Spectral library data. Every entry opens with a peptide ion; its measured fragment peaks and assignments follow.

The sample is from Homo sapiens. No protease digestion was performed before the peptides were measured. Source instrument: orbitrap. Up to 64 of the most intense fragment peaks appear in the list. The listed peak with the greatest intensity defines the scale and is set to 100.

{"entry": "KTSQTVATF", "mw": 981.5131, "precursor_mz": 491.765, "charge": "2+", "mz": [70.066, 72.082, 74.061, 84.045, 84.081, 86.097, 101.108, 102.055, 110.072, 118.087, 120.081, 129.103, 130.050, 132.102, 136.076, 145.098, 155.082, 155.118, 157.134, 166.087, 173.093, 173.129, 179.103, 186.124, 197.165, 201.087, 201.123, 203.082, 213.087, 216.098, 221.128, 229.118, 249.124, 267.134, 277.119, 299.135, 315.687, 320.161, 369.250, 398.202, 412.721, 474.246, 499.250, 514.755, 523.267, 528.275, 546.294, 616.301, 627.344, 645.358, 654.323, 698.380, 716.398, 755.370, 799.427, 817.443, 832.445, 842.447, 937.320, 964.510, 1044.525, 1141.588, 1230.591, 1343.678], "intensity": [19, 48, 35, 7, 88, 43, 5, 9, 10, 3, 64, 63, 3, 7, 12, 8, 3, 4, 8, 81, 19, 3, 3, 5, 6, 5, 20, 9, 4, 4, 5, 10, 8, 41, 4, 3, 5, 14, 7, 5, 5, 4, 5, 5, 3, 9, 9, 3, 6, 18, 4, 9, 22, 8, 5, 8, 24, 23, 12, 10, 100, 9, 10, 16], "ion": ["", "imm V", "imm T", "imm Q-NH3", "imm K-NH3", "", "a1", "", "", "", "imm F", "", "", "", "", "", "", "", "", "y1", "", "", "", "", "", "", "", "", "", "", "", "", "y2-H2O", "y2", "", "", "", "y3-H2O", "", "", "", "", "", "", "", "b5-H2O", "b5", "", "b6-H2O", "b6", "", "b7-H2O", "b7", "", "b8-H2O", "b8", "", "", "", "", "", "", "", ""]}
How sure: 0.99

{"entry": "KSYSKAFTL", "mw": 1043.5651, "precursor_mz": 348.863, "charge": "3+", "mz": [74.060, 84.045, 84.082, 86.097, 101.108, 110.072, 120.081, 129.103, 132.102, 136.076, 167.118, 171.113, 176.107, 185.129, 191.118, 198.124, 199.108, 215.139, 217.020, 219.112, 221.130, 223.108, 233.150, 247.144, 251.103, 299.161, 315.667, 361.188, 366.192, 379.197, 381.204, 384.209, 398.207, 406.243, 412.735, 430.246, 431.259, 434.238, 434.735, 439.724, 448.231, 449.208, 466.227, 483.254, 507.295, 517.278, 519.257, 569.307, 594.322, 647.348, 656.333, 665.361, 680.341, 682.386, 684.328, 731.374, 741.377, 748.400, 749.370, 751.418, 766.411, 767.380, 784.439, 885.479], "intensity": [15, 3, 62, 100, 2, 1, 46, 36, 39, 8, 5, 2, 4, 2, 6, 3, 2, 2, 3, 2, 2, 3, 2, 1, 1, 5, 4, 1, 1, 3, 1, 5, 2, 2, 1, 3, 5, 1, 2, 1, 5, 1, 2, 3, 4, 2, 4, 1, 4, 7, 2, 2, 2, 1, 2, 2, 1, 7, 1, 2, 2, 6, 13, 9], "ion": ["imm T", "", "imm K-NH3", "imm L/I", "a1", "", "imm F", "", "y1", "imm Y", "", "", "", "", "internal-AF-CO", "b2-H2O", "b2-NH3", "y2-H2O", "", "internal-AF", "", "internal-SY-CO", "y2", "", "internal-SY", "", "", "b3-H2O", "", "b3", "", "", "b7-NH3^2+", "", "", "", "", "internal-SKAF", "", "", "b8-H2O^2+", "b4-NH3", "b4", "", "", "", "", "", "b5", "b6-H2O", "", "b6", "", "", "", "", "", "", "", "", "", "", "", ""]}
How sure: 0.99

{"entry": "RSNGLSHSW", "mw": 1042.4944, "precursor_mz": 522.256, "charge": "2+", "mz": [84.045, 84.082, 86.097, 101.072, 110.072, 129.103, 136.076, 157.109, 159.092, 179.093, 188.071, 197.104, 199.181, 205.098, 221.092, 225.099, 246.124, 274.119, 292.130, 299.062, 302.061, 333.103, 385.708, 415.204, 457.174, 465.252, 490.737, 500.294, 504.736, 512.734, 516.220, 525.285, 528.291, 585.309, 587.326, 597.312, 599.119, 601.116, 615.322, 688.355, 706.378, 724.388, 734.370, 735.354, 752.383, 793.408, 796.348, 799.377, 811.415, 816.414, 821.404, 839.411, 842.395, 857.419, 881.372, 899.382, 925.397, 943.403, 998.448, 1007.461, 1014.519, 1024.654, 1025.491, 1043.497], "intensity": [2, 6, 15, 3, 56, 8, 3, 2, 10, 2, 7, 4, 7, 13, 1, 8, 3, 2, 27, 2, 3, 2, 3, 2, 2, 2, 2, 6, 4, 3, 2, 2, 16, 1, 9, 15, 4, 4, 60, 7, 5, 52, 25, 2, 84, 15, 3, 6, 22, 10, 17, 78, 2, 31, 5, 9, 9, 24, 8, 9, 2, 4, 75, 100], "ion": ["", "", "imm L/I", "", "imm H", "", "", "", "imm W", "", "", "internal-SH-CO", "", "y1", "", "internal-SH", "", "y2-H2O", "y2", "", "", "", "", "b4", "", "", "", "a5", "", "", "y4", "", "b5", "", "a6", "b6-H2O", "", "", "b6", "", "", "a7", "b7-H2O", "b7-NH3", "b7", "", "", "", "a8", "", "b8-H2O", "b8", "", "", "", "", "", "", "", "", "", "", "", "precursor"]}
How sure: 0.99